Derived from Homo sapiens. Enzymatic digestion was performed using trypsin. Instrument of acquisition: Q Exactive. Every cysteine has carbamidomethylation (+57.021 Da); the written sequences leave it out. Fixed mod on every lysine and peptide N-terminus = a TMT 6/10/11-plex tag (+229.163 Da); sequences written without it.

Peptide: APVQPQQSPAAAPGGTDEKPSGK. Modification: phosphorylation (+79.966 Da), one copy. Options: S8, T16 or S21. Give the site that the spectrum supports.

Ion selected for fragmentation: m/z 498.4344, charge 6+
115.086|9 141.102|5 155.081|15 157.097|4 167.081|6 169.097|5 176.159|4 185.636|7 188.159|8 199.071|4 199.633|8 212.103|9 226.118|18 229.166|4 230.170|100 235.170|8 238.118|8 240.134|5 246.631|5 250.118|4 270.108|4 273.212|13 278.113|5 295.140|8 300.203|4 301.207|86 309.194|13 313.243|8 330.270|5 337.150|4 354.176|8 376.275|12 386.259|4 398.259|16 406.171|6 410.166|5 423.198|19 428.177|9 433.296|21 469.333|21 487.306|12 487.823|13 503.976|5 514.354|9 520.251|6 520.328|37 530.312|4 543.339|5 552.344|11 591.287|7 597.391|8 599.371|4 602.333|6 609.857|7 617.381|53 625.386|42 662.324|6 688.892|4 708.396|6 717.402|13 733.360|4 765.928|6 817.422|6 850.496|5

The location is S8: APVQPQQS(ph)PAAAPGGTDEKPSGK. A modification at S8 accounts for y9²⁺ at 688.892, y10²⁺ at 717.402 and y11²⁺ at 765.928, whereas one at T16 does not. It is S8, and not S21, that fits y5²⁺ at 487.823, y3 at 520.328 and y4 at 617.381.

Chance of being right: 99%
Marked peaks:
* 141.10 = int PA-CO
* 155.08 = int PG
* 169.10 = int PA
* 212.10 = int PGG
* 226.12 = int QP
* 230.17 = cleaved tag
* 240.13 = int PAA
* 273.21 = a1
* 301.21 = b1
* 309.19 = y4²⁺
* 354.18 = int QPQ
* 376.28 = y1
* 398.26 = b2
* 428.18 = int PGGTD
* 433.30 = y2
* 469.33 = a3
* 487.31 = int EK
* 487.82 = y5²⁺
* 520.33 = y3
* 543.34 = y6-H2O²⁺
* 552.34 = y6²⁺
* 597.39 = a4
* 599.37 = y4-H2O
* 602.33 = int DEK
* 609.86 = y7²⁺
* 617.38 = y4
* 625.39 = b4
* 688.89 = y9²⁺
* 708.40 = y10-H2O²⁺
* 717.40 = y10²⁺
* 765.93 = y11²⁺
* 850.50 = b6